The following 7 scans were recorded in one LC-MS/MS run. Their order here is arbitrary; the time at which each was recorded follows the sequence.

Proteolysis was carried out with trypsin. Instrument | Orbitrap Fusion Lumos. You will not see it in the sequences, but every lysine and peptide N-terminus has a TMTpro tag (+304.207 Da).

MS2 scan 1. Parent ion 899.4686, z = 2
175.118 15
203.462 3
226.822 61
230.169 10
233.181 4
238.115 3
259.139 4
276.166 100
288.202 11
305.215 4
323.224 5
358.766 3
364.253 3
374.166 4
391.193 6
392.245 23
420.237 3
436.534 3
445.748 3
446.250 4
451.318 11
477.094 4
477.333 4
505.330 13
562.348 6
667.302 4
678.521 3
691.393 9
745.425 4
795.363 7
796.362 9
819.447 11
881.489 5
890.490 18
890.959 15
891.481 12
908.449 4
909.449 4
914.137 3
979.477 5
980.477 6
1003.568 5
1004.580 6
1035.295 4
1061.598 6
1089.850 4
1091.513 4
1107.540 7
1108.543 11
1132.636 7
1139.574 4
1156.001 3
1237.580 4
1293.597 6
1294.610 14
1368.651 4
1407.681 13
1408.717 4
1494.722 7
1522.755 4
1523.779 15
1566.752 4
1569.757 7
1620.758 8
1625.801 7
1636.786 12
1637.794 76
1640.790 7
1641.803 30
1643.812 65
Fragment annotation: 175.118 is y1 +R; 276.166 is y2 +T; 391.193 is y3 +D; 667.302 is y5 +FE; 795.363 is y7 +GA; 908.449 is y8 +L; 979.477 is y9 +A; 1107.540 is y10 +Q; 1293.597 is y12 +GE; 392.245 is b1 +S; 505.330 is b2 +L; 562.348 is b3 +G; 691.393 is b4 +E; 819.447 is b5 +Q; 890.490 is b6 +A; 1003.568 is b7 +L; 1522.755 is b12; 259.139 is y2-NH3; 374.166 is y3-NH3; 364.253 is a1; 477.333 is a2; 890.959 is parent-NH3++; 305.215 is intact tag; 909.449 is y8 isotope; 980.477 is y9 isotope
Matches:
1. SLGEQALGAFEDTR (99%)
Eluted at 73.2 min

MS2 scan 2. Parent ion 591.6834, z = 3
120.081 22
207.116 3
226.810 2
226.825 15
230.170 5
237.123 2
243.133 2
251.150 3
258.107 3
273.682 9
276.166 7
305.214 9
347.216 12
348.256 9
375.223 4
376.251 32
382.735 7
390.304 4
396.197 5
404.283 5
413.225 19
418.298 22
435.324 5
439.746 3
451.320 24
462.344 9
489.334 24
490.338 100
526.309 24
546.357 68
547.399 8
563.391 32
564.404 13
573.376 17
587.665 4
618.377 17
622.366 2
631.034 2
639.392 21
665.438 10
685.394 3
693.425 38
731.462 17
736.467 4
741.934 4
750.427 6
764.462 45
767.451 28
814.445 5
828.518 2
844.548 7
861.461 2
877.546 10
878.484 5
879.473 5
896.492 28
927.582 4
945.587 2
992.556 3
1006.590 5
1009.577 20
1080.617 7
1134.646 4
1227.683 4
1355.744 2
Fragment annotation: 276.166 is y2 +TR; 413.225 is y3 +H; 207.116 is y3++; 526.309 is y4 +L; 639.392 is y5 +L; 767.451 is y6 +Q; 896.492 is y7 +E; 1009.577 is y8 +L; 1080.617 is y9 +A; 1227.683 is y10 +F; 1355.744 is y11 +Q; 418.298 is b1 +L; 546.357 is b2 +Q; 693.425 is b3 +F; 764.462 is b4 +A; 877.546 is b5 +L; 1006.590 is b6 +E; 1134.646 is b7 +Q; 396.197 is y3-NH3; 622.366 is y5-NH3; 750.427 is y6-NH3; 375.223 is y6-H2O++; 878.484 is y7-H2O; 879.473 is y7-NH3; 439.746 is y7-H2O++; 992.556 is y8-NH3; 390.304 is a1; 736.467 is a4; 243.133 is internal-LE; 251.150 is internal-LH; 258.107 is internal-EQ; 120.081 is F immonium; 305.214 is intact tag
Matches:
1. LQFALEQLLHTR (99%)
Further peaks fit a co-eluting peptide: VVDLLTYTIK [z=3] - 451.320 is y1; 564.404 is y2; 618.377 is b3; 731.462 is b4; 828.518 is y4; 844.548 is b5; 945.587 is b6
Eluted at 90.1 min

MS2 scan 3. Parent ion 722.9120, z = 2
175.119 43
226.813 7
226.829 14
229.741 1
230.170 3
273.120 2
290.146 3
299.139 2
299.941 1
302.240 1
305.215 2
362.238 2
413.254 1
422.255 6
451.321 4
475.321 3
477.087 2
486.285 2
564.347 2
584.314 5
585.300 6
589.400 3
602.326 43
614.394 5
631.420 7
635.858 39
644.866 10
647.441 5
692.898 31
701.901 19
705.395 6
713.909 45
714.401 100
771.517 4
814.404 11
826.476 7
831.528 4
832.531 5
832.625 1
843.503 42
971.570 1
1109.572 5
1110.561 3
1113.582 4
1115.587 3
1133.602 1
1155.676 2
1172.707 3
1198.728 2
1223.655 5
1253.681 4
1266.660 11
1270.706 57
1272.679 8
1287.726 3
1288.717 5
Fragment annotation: 175.119 is y1 +R; 290.146 is y2 +D; 602.326 is y5 +QAL; 814.404 is y7 +PD; 362.238 is b1 +G; 475.321 is b2 +I; 631.420 is b3 +R; 843.503 is b5 +PD; 422.255 is b5++; 971.570 is b6 +Q; 486.285 is b6++; 1155.676 is b8 +AL; 1270.706 is b9 +D; 635.858 is b9++; 273.120 is y2-NH3; 584.314 is y5-H2O; 585.300 is y5-NH3; 614.394 is b3-NH3; 826.476 is b5-NH3; 413.254 is b5-H2O++; 1253.681 is b9-NH3; 713.909 is parent-H2O++; 714.401 is parent-NH3++; 305.215 is intact tag
Matches:
1. GIRPDQALDR (99%)
Eluted at 43.3 min

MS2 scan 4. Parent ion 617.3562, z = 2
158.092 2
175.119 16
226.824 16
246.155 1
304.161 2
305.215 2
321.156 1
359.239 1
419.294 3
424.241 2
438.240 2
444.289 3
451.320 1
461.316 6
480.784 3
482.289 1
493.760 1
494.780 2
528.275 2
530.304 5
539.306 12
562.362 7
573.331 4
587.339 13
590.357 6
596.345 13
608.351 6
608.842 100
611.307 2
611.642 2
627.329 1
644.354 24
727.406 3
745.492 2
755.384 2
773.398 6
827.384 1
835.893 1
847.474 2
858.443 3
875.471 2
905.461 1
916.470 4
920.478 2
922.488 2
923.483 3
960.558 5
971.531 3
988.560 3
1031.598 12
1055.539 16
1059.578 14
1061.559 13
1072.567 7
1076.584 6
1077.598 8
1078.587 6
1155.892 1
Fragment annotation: 175.119 is y1 +R; 246.155 is y2 +A; 359.239 is y3 +L; 644.354 is y6 +PGM; 773.398 is y7 +E; 461.316 is b1 +R; 590.357 is b2 +E; 875.471 is b5 +PGM; 438.240 is b5++; 988.560 is b6 +L; 494.780 is b6++; 1059.578 is b7 +A; 530.304 is b7++; 158.092 is y1-NH3; 627.329 is y6-NH3; 755.384 is y7-H2O; 573.331 is b2-NH3; 727.406 is b4-NH3; 858.443 is b5-NH3; 971.531 is b6-NH3; 562.362 is a2; 847.474 is a5; 960.558 is a6; 1031.598 is a7; 608.351 is parent-H2O++; 608.842 is parent-NH3++; 305.215 is intact tag
Matches:
1. REPGMLAR (95%)
Eluted at 36.9 min

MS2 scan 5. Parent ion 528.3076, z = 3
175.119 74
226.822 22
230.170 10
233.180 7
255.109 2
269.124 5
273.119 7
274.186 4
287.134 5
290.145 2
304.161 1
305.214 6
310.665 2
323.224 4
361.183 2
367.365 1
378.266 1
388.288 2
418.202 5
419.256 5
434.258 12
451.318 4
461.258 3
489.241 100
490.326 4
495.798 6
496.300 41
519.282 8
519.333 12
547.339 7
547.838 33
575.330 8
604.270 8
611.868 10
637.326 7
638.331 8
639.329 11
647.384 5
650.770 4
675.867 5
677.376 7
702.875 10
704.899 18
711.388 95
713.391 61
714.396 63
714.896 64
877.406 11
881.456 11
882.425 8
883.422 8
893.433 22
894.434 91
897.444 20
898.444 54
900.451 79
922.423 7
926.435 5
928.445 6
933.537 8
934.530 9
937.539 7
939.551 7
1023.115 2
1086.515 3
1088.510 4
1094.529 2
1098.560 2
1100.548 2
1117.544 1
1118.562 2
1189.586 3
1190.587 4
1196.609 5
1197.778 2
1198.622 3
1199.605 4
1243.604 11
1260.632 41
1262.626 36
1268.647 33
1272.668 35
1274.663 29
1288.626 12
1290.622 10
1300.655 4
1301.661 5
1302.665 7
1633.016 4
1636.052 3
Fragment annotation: 175.119 is y1 +R; 290.145 is y2 +D; 361.183 is y3 +A; 418.202 is y4 +G; 489.241 is y5 +A; 604.270 is y6 +D; 575.330 is y8++ +LK; 434.258 is b1 +E; 547.339 is b2 +L; 490.326 is b3++ +K; 547.838 is b4++ +D; 611.868 is b6++ +AG; 647.384 is b7++ +A; 704.899 is b8++ +D; 273.119 is y2-NH3; 305.214 is intact tag
Matches:
1. ELKDAGADR (99%)
Eluted at 39.4 min

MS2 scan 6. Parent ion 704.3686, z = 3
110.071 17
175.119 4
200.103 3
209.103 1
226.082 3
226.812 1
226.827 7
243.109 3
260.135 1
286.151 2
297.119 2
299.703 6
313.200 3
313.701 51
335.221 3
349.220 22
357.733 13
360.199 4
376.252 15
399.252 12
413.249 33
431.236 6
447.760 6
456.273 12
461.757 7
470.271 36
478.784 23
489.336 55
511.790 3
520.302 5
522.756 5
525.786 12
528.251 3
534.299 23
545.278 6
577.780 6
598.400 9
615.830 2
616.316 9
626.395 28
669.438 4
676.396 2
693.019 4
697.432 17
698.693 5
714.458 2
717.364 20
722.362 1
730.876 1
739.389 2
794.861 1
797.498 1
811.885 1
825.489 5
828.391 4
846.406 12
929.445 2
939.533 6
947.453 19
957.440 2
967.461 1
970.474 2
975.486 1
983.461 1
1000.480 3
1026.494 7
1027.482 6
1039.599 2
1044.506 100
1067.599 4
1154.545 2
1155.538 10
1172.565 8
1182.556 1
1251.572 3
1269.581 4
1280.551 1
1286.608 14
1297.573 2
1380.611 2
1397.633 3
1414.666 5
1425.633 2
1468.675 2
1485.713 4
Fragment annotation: 175.119 is y1 +R; 360.199 is y3 +GQ; 431.236 is y4 +A; 545.278 is y5 +N; 616.316 is y6 +A; 717.364 is y7 +T; 846.406 is y8 +E; 947.453 is y9 +T; 1044.506 is y10 +P; 522.756 is y10++; 1172.565 is y11 +Q; 1286.608 is y12 +N; 1414.666 is y13 +Q; 1485.713 is y14 +A; 811.885 is y15++ +H; 376.252 is b1 +A; 489.336 is b2 +L; 626.395 is b3 +H; 313.701 is b3++; 697.432 is b4 +A; 349.220 is b4++; 825.489 is b5 +Q; 413.249 is b5++; 939.533 is b6 +N; 470.271 is b6++; 1067.599 is b7 +Q; 534.299 is b7++; 286.151 is y2-NH3; 528.251 is y5-NH3; 828.391 is y8-H2O; 929.445 is y9-H2O; 1026.494 is y10-H2O; 1027.482 is y10-NH3; 1154.545 is y11-H2O; 1155.538 is y11-NH3; 577.780 is y11-H2O++; 1269.581 is y12-NH3; 1397.633 is y13-NH3; 1468.675 is y14-NH3; 461.757 is b6-NH3++; 525.786 is b7-NH3++; 739.389 is b11-H2O++; 598.400 is a3; 669.438 is a4; 797.498 is a5; 1039.599 is a7; 698.693 is parent-NH3+++; 200.103 is internal-AQ; 209.103 is internal-HA; 243.109 is internal-QN; 110.071 is H immonium
Matches:
1. ALHAQNQPTETANAGQR (99%)
Eluted at 31.3 min

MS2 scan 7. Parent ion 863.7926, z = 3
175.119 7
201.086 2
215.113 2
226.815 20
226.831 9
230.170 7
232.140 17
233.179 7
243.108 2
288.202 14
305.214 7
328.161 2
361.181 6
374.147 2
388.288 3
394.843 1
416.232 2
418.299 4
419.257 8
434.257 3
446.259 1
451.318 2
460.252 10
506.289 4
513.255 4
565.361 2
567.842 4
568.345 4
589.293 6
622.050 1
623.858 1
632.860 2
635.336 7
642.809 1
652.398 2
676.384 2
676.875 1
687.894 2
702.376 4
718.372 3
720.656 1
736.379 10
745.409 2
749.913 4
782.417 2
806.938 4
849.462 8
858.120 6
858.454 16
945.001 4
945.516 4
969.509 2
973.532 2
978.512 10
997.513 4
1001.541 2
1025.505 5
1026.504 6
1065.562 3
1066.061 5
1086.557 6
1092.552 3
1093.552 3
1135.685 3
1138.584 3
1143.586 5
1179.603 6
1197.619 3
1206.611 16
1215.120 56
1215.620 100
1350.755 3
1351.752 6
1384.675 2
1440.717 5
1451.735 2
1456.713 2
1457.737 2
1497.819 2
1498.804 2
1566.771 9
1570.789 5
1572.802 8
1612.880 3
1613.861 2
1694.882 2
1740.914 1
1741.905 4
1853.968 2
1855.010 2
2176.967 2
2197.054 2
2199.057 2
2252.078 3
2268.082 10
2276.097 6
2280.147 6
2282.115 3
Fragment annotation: 175.119 is y1 +R; 232.140 is y2 +G; 361.181 is y3 +E; 460.252 is y4 +V; 589.293 is y5 +E; 702.376 is y6 +L; 567.842 is y7++ +K; 1350.755 is y9 +SE; 1497.819 is y10 +F; 1740.914 is y12 +EN; 419.257 is b1 +N; 506.289 is b2 +S; 635.336 is b3 +E; 736.379 is b4 +T; 849.462 is b5 +L; 978.512 is b6 +E; 1092.552 is b7 +N; 1065.562 is b13++; 215.113 is y2-NH3; 969.509 is y14-NH3++; 718.372 is b4-H2O; 858.120 is parent-NH3+++; 305.214 is intact tag; 568.345 is y7++ isotope; 858.454 is parent-NH3+++ isotope; 1066.061 is b13++ isotope; 1093.552 is b7 isotope
Matches:
1. NSETLENFSEKLEVEGR (99%)
Eluted at 72.2 min